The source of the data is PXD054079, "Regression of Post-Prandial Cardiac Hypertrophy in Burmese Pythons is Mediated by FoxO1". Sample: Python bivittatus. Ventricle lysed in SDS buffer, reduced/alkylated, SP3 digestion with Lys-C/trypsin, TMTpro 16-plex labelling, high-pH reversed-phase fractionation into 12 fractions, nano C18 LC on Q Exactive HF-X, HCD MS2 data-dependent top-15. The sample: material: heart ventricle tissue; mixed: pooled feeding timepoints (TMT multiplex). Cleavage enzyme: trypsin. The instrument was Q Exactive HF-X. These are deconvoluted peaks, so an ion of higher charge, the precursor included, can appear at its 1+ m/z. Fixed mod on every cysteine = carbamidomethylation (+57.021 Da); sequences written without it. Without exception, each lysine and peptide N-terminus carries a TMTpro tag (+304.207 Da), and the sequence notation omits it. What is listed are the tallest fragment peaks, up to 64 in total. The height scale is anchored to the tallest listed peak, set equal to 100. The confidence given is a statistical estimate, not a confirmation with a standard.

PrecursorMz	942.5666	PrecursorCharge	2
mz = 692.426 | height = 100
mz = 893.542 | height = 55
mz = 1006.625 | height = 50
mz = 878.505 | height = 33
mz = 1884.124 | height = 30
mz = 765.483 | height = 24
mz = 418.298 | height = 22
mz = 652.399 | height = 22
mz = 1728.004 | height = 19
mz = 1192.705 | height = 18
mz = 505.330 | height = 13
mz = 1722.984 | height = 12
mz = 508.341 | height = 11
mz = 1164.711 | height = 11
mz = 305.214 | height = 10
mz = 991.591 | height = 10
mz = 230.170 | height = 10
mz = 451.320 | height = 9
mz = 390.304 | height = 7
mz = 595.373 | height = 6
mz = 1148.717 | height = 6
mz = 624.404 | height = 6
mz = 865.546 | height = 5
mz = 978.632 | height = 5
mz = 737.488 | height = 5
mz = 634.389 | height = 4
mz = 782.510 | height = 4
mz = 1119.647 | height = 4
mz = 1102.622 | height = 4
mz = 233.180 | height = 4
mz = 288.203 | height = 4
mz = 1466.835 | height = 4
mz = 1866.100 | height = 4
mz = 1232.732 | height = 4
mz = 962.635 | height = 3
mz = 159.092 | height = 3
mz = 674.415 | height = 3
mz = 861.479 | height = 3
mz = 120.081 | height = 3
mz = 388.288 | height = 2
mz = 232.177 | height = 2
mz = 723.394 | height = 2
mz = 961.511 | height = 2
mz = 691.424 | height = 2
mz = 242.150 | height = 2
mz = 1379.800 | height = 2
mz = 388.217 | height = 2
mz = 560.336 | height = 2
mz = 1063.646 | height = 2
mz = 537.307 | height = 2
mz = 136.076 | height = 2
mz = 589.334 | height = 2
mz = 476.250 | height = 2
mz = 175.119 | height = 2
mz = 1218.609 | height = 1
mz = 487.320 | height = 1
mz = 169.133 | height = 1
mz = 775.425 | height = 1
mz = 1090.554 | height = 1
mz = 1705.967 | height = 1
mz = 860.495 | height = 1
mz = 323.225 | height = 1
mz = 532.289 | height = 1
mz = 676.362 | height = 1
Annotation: 120.081 = immonium F | 159.092 = immonium W | 242.150 = int LQ | 305.214 = whole tag | 390.304 = a1 | 418.298 = b1 | 451.320 = y1 | 476.250 = int SFLQ | 487.320 = b2-H2O | 505.330 = b2 | 508.341 = y2 | 595.373 = y3 | 624.404 = a3 | 634.389 = b3-H2O | 652.399 = b3 | 674.415 = y4-H2O | 692.426 = y4 | 737.488 = a4 | 765.483 = b4 | 860.495 = y5-H2O | 861.479 = y5-NH3 | 865.546 = a5 | 878.505 = y5 | 893.542 = b5 | 978.632 = a6 | 991.591 = y6 | 1006.625 = b6 | 1102.622 = y7-NH3 | 1119.647 = y7 | 1164.711 = a7 | 1192.705 = b7 | 1232.732 = y8 | 1379.800 = y9 | 1466.835 = y10 | 1884.124 = precursor
Proposed peptide: LSFLQLWPSGK
Certainty: 0.99
Calculated mass: 1883.1166 Da
Precursor mass error: +1.1 ppm
Explained intensity: 83%
Bonds covered: 10 of 10
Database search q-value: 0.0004
From protein: Endoglin (ENG, A0A9F2R3E2)
Species: Python bivittatus
Measured neutral mass: 1883.119 Da